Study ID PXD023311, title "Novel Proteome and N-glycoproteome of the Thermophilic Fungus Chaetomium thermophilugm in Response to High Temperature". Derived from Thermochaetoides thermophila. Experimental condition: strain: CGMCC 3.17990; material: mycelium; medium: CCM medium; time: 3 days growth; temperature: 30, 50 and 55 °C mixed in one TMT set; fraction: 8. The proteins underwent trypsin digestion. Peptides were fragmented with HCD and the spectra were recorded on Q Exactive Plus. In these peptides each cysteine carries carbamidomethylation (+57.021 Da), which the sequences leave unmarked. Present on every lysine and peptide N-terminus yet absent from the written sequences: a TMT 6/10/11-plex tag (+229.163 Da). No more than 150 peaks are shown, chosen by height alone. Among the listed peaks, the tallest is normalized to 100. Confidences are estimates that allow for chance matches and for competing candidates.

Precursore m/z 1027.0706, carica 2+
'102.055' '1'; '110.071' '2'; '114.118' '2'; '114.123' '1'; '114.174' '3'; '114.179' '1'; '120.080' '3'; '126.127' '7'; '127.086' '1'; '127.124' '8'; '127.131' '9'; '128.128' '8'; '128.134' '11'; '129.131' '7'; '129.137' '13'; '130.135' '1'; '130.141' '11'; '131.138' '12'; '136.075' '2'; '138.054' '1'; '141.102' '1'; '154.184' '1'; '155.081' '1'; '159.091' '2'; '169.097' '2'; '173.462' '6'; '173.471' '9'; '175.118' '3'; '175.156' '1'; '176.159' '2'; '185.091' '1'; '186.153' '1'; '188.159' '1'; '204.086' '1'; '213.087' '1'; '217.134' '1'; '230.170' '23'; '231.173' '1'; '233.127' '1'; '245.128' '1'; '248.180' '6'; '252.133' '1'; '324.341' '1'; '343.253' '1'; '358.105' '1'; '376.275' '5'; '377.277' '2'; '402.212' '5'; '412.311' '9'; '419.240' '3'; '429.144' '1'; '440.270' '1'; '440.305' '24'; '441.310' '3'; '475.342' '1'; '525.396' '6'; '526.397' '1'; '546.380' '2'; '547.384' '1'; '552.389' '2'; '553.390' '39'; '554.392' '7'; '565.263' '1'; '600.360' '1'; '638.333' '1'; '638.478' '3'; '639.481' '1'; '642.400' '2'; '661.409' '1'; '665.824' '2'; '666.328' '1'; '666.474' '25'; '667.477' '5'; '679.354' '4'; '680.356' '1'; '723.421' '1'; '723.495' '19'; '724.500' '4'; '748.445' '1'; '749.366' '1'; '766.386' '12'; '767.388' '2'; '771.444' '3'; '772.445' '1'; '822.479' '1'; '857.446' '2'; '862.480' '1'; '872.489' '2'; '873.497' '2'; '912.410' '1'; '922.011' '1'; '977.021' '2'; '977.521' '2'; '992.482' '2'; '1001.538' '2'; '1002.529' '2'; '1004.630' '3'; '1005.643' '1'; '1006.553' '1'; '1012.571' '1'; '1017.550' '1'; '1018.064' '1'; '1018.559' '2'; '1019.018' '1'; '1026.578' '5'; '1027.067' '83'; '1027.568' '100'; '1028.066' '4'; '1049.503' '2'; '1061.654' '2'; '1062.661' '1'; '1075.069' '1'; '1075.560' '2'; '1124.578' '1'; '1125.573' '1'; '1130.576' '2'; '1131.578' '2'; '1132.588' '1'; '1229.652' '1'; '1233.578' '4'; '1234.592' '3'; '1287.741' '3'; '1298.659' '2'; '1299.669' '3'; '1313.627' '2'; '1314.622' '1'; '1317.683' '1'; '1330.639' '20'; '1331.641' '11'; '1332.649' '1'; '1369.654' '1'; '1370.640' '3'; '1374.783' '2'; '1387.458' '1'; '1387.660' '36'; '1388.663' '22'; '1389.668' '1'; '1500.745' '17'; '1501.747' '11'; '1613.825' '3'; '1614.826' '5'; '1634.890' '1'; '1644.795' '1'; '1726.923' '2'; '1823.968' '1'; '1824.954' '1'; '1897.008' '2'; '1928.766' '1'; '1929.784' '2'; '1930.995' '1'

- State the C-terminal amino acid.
  Residue: arginine (R).

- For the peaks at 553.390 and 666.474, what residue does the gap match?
  The gap comes to 113.084. The residue that fits is leucine or isoleucine (L/I), residue mass 113.084.

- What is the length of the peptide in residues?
  Its length is 17 residues.

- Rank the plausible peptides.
  PLLIGPPSGPESPYPFR (confidence 99%)

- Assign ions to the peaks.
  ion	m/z
immonium E	102.055
immonium F	120.080
reporter ion	126.127
int GP-CO	127.086
reporter ion	127.124
reporter ion	127.131
reporter ion	128.128
reporter ion	128.134
reporter ion	129.131
reporter ion	129.137
reporter ion	130.135
reporter ion	130.141
reporter ion	131.138
immonium Y	136.075
int GP	155.081
y1	175.118
int PS	185.091
int PF-CO	217.134
cleaved tag	230.170
cleaved tag iso1	231.173
int PF	245.128
int GPP	252.133
y3-NH3	402.212
a2	412.311
y3	419.240
b2	440.305
b2 iso1	441.310
a3	525.396
a3 iso1	526.397
b3	553.390
b3 iso1	554.392
int PPSGPE	565.263
a4	638.478
a4 iso1	639.481
y12^2	665.824
y12^2 iso1	666.328
b4	666.474
b4 iso1	667.477
y5	679.354
y5 iso1	680.356
b5	723.495
b5 iso1	724.500
y6-NH3	749.366
y6	766.386
y6 iso1	767.388
y8	992.482
b8	1004.630
p-H2O^2	1018.064
p-H2O^2 iso1	1018.559
p^2	1027.067
p^2 iso1	1027.568
p^2 iso2	1028.066
y9	1049.503
b9	1061.654
b9 iso1	1062.661
y11	1233.578
y11 iso1	1234.592
b11	1287.741
y12	1330.639
y12 iso1	1331.641
y12 iso2	1332.649
y13-H2O	1369.654
y13-NH3	1370.640
b12	1374.783
y13	1387.660
y13 iso1	1388.663
y13 iso2	1389.668
y14	1500.745
y14 iso1	1501.747
y15	1613.825
y15 iso1	1614.826
b14	1634.890
y16	1726.923

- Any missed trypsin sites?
  None.

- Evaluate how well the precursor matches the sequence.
  Using the theoretical m/z of 1027.0696, one obtains an error of +0.9 ppm.